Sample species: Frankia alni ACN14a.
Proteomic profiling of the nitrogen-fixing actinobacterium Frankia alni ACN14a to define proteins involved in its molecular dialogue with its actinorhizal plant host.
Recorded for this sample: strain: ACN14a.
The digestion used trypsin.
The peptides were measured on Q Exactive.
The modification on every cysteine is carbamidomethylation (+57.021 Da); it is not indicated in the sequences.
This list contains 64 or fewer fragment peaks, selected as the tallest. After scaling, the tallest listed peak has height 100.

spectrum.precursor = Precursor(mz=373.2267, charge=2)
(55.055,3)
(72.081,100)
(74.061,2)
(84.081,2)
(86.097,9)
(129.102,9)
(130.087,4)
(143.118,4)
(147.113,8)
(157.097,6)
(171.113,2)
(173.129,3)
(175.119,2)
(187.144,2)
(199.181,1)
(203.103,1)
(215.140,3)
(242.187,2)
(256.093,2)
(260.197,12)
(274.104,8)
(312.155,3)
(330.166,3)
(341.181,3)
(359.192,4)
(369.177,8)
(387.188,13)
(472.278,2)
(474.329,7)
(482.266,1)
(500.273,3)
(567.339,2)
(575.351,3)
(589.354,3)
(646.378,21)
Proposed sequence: VGDTLIK [99%]
Mods: none | Monoisotopic mass: 744.4382 Da | Precursor error: +0.9 ppm | Share of listed intensity explained: 84% | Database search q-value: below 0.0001 | From protein: Glyceraldehyde-3-phosphate dehydrogenase A (gapA, Q0RH05)
Peak identities: 72.081: immonium V; 646.378: y6; 387.188: internal GDTL; 260.197: y2; 86.097: immonium L/I; 129.102: a2; 147.113: y1; 274.104: internal GDT; 474.329: y4; 157.097: b2; 130.087: y1-NH3; 312.155: internal DTL-H2O; 589.354: y5; 330.166: internal DTL; 215.140: internal TL; 256.093: internal GDT-H2O; 187.144: internal TL-CO; 242.187: y2-H2O; 74.061: immonium T; 84.081: immonium K-NH3